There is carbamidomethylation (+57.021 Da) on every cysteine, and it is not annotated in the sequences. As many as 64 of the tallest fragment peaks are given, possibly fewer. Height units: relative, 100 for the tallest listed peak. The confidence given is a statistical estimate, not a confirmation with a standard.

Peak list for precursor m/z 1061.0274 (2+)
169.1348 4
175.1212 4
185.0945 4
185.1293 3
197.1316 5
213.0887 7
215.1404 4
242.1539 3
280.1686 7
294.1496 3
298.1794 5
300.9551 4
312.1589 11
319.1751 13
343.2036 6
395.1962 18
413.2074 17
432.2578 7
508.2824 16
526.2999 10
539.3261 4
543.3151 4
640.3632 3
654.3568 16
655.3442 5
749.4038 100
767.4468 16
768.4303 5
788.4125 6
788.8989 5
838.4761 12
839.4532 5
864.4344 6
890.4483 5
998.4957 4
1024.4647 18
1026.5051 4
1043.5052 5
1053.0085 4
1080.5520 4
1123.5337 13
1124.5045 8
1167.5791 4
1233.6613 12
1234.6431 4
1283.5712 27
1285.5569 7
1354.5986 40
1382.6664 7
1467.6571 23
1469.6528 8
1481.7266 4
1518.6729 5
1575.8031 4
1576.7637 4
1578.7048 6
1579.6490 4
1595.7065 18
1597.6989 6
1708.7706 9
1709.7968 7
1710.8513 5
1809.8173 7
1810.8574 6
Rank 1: DPVTLQLACVCDPGYIGSR
Probability: 99%
Modified residues: only the fixed ones; Error: +17.5 ppm; Explained intensity: 67%; Cleavages seen: 14 of 18; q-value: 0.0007; Protein match: Laminin subunit beta-1 (LAMB1, P07942); Taxon: Homo sapiens; Precursor neutral mass: 2120.040 Da
Fragment ions:
169.1348 4 int(PV-CO)
175.1212 4 y1
185.0945 4 a2
185.1293 3 int(LA)
197.1316 5 int(PV)
213.0887 7 b2
215.1404 4 int(TL)
242.1539 3 int(LQ)
280.1686 7 int(PVT-H2O)
294.1496 3 b3-H2O
298.1794 5 int(PVT)
300.9551 4 unknown
312.1589 11 b3
319.1751 13 y3
343.2036 6 int(TLQ)
395.1962 18 b4-H2O
413.2074 17 b4
432.2578 7 y4
508.2824 16 b5-H2O
526.2999 10 b5
539.3261 4 int(PVTLQ)
543.3151 4 unknown
640.3632 3 unknown
654.3568 16 b6
655.3442 5 unknown
749.4038 100 y7
767.4468 16 b7
768.4303 5 unknown
788.4125 6 unknown
788.8989 5 unknown
838.4761 12 b8
839.4532 5 unknown
864.4344 6 y8
890.4483 5 unknown
998.4957 4 b9
1024.4647 18 y9
1026.5051 4 unknown
1043.5052 5 unknown
1053.0085 4 unknown
1080.5520 4 b10-NH3
1123.5337 13 y10
1124.5045 8 unknown
1167.5791 4 unknown
1233.6613 12 unknown
1234.6431 4 unknown
1283.5712 27 y11
1285.5569 7 unknown
1354.5986 40 y12
1382.6664 7 unknown
1467.6571 23 unknown
1469.6528 8 unknown
1481.7266 4 unknown
1518.6729 5 unknown
1575.8031 4 unknown
1576.7637 4 unknown
1578.7048 6 y14-NH3
1579.6490 4 unknown
1595.7065 18 unknown
1597.6989 6 unknown
1708.7706 9 unknown
1709.7968 7 unknown
1710.8513 5 unknown
1809.8173 7 unknown
1810.8574 6 unknown

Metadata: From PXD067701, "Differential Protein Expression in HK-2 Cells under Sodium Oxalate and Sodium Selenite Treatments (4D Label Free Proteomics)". The analysed material came from Homo sapiens. Sample conditions: strain: HK-2; material: cells; treatment: sodium oxalate. Digestion protease: trypsin. Fragmentation: HCD; instrument: Q Exactive.